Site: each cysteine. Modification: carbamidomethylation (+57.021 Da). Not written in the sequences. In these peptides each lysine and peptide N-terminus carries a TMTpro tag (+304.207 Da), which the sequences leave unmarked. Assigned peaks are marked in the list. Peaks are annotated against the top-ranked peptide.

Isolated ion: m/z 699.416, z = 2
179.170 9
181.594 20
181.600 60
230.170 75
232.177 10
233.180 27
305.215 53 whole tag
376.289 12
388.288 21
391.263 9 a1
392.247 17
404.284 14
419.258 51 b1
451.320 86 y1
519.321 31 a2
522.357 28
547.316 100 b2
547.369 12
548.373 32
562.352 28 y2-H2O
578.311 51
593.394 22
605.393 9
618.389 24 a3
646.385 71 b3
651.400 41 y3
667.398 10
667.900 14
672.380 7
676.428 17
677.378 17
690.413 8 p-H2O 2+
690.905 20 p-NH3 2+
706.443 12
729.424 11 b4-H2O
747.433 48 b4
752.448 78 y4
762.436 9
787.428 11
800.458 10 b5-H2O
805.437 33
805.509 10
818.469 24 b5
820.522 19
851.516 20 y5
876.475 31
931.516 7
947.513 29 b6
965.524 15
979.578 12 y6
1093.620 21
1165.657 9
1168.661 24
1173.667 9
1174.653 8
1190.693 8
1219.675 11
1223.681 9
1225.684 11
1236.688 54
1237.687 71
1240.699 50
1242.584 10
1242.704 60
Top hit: NQVTAT(+27.99)K (90%)
Formula: C48[13C]14H106N12[15N]4O19 | Calculated monoisotopic mass: 1396.8171 Da | Measured neutral mass: 1396.817 Da | Stretches of unproven order: none

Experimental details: This one is from Mus musculus. Recorded for this sample: material: liver; mixed channels: liver from 8 mouse strains (129S1/SvImJ, A/J, C57BL/6J, CAST/EiJ, NOD/ShiLtJ, NZO/HlLtJ, PWK/PhJ, WSB/EiJ). The proteins had been digested by trypsin. Run on Orbitrap Eclipse, fragmented with HCD.